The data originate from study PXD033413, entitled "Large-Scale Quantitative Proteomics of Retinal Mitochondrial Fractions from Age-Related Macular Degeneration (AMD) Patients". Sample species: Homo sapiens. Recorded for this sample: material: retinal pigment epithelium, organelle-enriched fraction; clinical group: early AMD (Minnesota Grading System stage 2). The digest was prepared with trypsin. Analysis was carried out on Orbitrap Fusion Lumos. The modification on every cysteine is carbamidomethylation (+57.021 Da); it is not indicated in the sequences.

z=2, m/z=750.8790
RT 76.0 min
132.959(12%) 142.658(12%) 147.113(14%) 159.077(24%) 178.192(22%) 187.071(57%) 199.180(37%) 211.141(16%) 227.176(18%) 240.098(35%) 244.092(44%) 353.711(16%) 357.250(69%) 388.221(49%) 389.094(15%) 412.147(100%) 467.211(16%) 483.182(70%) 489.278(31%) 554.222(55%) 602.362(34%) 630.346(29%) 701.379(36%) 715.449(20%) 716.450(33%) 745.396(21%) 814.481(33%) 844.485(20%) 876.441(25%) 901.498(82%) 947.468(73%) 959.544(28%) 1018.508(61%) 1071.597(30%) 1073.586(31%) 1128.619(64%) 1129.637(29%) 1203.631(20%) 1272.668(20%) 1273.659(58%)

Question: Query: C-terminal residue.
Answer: K, that is, lysine.

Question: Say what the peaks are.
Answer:
147.113  y1
159.077  a2
187.071  b2
244.092  b3
388.221  y4
412.147  b5-H2O
630.346  y6
701.379  y7
814.481  y8
901.498  y9
1071.597  y11
1128.619  y12

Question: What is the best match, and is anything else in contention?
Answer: {"DAGEGGLSLAIEGPSK": 0.99}
Apparently also in the isolation window: LLAENNEIISNIR (2+, m/z 749.91): b2 227.176, y4 489.278, y5 602.362, y6 715.449, y7 844.485